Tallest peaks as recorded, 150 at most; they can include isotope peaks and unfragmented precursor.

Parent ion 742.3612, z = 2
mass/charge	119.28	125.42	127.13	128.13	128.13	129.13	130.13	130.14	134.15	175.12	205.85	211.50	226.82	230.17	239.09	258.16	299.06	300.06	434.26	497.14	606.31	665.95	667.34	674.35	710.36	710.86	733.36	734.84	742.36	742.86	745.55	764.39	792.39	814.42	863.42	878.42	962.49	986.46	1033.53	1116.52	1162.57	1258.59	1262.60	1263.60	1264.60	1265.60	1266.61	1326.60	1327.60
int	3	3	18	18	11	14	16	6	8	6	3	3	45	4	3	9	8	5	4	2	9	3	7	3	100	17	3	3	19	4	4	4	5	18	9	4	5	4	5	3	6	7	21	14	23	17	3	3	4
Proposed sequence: [+304.2071]-EGDWAVAEM[+15.9949]R, 0.99
PTMs: a TMTpro tag on the N-terminus and oxidation on M9; Calculated mass: 1482.7098 Da; Error: -1.3 ppm; Bond coverage: 8 of 9; Order not fixed by the main ion series: G2-D3
Labelled peaks:
127.13	reporter ion
128.13	reporter ion
128.13	reporter ion
129.13	reporter ion
130.13	reporter ion
130.14	reporter ion
134.15	reporter ion
175.12	y1
258.16	y2-CH4SO
434.26	b1
606.31	b3
710.36	prec-CH4SO²⁺
710.86	prec-CH4SO²⁺ isotope
733.36	prec-H2O²⁺
742.36	prec²⁺
742.86	prec²⁺ isotope
764.39	a4
792.39	b4
814.42	y7-CH4SO
863.42	b5
878.42	y7
962.49	b6
986.46	y9-CH4SO
1033.53	b7
1162.57	b8

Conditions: The sample was digested using trypsin. MS instrument: Orbitrap Fusion Lumos.